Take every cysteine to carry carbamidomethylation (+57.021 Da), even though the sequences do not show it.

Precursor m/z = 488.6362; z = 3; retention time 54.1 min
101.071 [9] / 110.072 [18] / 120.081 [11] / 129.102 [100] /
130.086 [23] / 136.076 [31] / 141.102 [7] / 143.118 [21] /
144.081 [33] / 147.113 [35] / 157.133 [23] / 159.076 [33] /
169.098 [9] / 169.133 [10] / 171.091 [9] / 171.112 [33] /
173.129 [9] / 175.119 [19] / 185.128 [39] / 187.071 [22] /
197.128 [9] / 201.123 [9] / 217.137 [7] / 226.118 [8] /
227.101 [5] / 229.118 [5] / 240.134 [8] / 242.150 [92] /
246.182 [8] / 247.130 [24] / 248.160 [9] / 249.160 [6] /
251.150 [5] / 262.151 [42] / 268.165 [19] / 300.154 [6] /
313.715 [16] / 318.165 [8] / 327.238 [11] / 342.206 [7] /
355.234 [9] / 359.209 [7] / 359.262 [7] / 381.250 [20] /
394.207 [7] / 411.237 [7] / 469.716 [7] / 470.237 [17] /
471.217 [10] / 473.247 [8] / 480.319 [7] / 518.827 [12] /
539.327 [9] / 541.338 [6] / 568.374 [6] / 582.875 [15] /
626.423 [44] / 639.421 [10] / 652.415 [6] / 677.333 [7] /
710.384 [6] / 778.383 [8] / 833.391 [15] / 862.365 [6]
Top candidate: DALKGPQKPAVLVK (confident, 99%)
Formula: C67H118N18O18
Calculated mass: 1462.8871 Da
Explained intensity: 38%
Bonds covered: 8 of 13
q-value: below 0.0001
From protein: Dihydroorotate dehydrogenase (quinone), mitochondrial (Dhodh, O35435)
Location: 241-254
Organism: Mus musculus
Precursor neutral mass: 1462.887 Da
Stretches of unproven order: D1-A2, G5-Q7, P9-V11
Annotation: 101.071 is Q immonium, 129.102 is y1-H2O, 130.086 is y1-NH3, 147.113 is y1, 159.076 is a2, 187.071 is b2, 246.182 is y2, 268.165 is internal-PAV, 300.154 is b3, 313.715 is y6++, 359.262 is y3, 381.250 is internal-PAVL, 411.237 is internal-KGPQ, 480.319 is internal-PAVLV, 518.827 is y10++, 582.875 is y11++, 626.423 is y6, 639.421 is y12++, 710.384 is b7

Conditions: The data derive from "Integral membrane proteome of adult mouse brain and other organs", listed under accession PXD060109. Taxonomy: Mus musculus. Sample conditions: genotype: wild type; material: kidney; extract: integral membrane fraction (carbonate-extracted); time: adult. Proteolysis: trypsin.